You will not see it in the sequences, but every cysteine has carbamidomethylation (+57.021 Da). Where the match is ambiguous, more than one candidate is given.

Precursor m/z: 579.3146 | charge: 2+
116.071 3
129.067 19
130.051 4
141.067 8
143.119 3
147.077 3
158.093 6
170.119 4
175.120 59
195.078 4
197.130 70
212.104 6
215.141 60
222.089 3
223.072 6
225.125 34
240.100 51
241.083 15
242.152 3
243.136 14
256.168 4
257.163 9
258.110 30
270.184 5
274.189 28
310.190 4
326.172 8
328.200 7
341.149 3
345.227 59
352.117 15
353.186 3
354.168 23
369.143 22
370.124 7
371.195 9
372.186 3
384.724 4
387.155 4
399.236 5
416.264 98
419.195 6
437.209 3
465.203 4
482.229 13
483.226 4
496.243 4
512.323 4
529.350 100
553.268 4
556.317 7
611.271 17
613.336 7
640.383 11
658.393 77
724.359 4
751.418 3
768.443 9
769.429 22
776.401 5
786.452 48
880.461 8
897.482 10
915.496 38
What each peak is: y5 at 529.350; y4 at 416.264; y6 at 658.393; a2 at 215.141; y3 at 345.227; y1 at 175.120; internal EQ-18 at 240.100; y7 at 786.452; y8 at 915.496; b2-18 at 225.125; internal EQ at 258.110; y2 at 274.189; b3-18 at 354.168; internal EQQ[+0.9840]-18 at 369.143; y7-17 at 769.429; b5-18 at 611.271; b2 at 243.136; b4-18 at 482.229; y8-18 at 897.482; y2-17 at 257.163; internal LEQ at 371.195; y3-17 at 328.200; y1-17 at 158.093; y4-17 at 399.236; internal EQQ[+0.9840] at 387.155; b6-18 at 724.359; y5-17 at 512.323; internal LAA at 256.168; internal LEQ-18 at 353.186; internal AAV at 242.152
Match: ELEQQ[+0.9840]LAAVR (firm, 99%)
PTMs: deamidation on Q5
Protein: Sesquipedalian-1 (PHETA1, Q8N4B1)
Residues whose order the peaks leave open: E1-L2

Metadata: The sample material stems from Homo sapiens. Digested with trypsin. For these spectra the fragmentation method was HCD.